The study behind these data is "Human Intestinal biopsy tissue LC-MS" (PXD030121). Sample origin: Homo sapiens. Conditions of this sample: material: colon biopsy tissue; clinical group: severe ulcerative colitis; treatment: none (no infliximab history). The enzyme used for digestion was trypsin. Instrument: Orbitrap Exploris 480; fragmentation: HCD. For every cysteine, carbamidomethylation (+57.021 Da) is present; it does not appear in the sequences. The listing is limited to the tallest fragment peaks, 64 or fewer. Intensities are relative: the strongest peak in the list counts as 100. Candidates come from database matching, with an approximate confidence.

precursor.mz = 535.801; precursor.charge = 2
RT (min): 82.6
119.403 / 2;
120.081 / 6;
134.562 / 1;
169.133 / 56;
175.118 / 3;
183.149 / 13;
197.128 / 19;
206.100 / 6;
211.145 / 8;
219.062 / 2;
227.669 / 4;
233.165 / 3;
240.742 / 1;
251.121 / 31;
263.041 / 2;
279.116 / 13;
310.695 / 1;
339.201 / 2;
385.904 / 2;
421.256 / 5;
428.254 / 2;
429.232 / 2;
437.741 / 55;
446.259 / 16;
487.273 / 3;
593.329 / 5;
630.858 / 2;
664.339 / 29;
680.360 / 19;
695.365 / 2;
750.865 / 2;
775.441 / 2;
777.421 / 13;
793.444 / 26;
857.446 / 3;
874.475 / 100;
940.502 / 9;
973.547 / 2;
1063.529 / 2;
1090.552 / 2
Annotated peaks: 175.12: y1 +R | 421.26: y3 +FV | 664.34: y5 +QD | 777.42: y6 +L | 874.48: y7 +P | 437.74: y7^2 | 973.55: y8 +V | 487.27: y8^2 | 197.13: b2 +PV | 857.45: y7-17 | 429.23: y7-17^2 | 169.13: a2 | 183.15: int(PL-28) | 211.15: int(PL) | 339.20: int(PLQ) | 120.08: imm(F)
Peptide: PVPLQDFVR
Chance of being right: 99%
Matched intensity: 67% | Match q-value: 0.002 | Protein match: Protein THEMIS2 (THEMIS2, Q5TEJ8) | Location: 3-11 | Taxon: Homo sapiens | Residues the ladder does not order: Q5-D6, F7-V8